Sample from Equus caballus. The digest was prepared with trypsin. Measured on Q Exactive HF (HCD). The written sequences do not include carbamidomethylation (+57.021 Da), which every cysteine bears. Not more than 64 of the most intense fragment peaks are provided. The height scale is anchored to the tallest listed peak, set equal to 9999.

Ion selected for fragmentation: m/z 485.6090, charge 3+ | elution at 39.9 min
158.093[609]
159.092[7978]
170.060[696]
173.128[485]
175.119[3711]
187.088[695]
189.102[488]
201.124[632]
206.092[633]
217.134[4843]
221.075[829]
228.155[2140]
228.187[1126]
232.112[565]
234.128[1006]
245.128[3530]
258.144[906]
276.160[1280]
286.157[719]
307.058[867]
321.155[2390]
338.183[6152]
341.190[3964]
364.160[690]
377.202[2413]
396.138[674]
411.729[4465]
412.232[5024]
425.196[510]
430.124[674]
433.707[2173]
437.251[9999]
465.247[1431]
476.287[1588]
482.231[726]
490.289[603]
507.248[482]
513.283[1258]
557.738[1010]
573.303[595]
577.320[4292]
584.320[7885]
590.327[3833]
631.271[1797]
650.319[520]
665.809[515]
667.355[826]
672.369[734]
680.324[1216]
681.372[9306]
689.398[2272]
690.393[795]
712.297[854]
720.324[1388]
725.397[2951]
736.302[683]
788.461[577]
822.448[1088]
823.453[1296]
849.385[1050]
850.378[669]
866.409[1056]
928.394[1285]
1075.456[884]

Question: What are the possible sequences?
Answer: WVLNPGVVNSITR
Conf.: very high, 99%
Not ruled out: none in contention

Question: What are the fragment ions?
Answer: 159.092: immonium W | 590.327: y(5) | 175.119: y(1) | 689.398: y(6) | 476.287: y(4) | 513.283: b(4) | 667.355: b(6) | 672.369: y(6)-NH3 | 286.157: b(2) | 158.093: y(1)-NH3 | 573.303: y(5)-NH3 | 788.461: y(7) | 650.319: b(6)-NH3

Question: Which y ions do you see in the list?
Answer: y1, y4, y5, y6 and y7.

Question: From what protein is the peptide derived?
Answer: Lymphocyte antigen 6 family member L (LY6L, A0A5F5PF29), residues 87 to 99.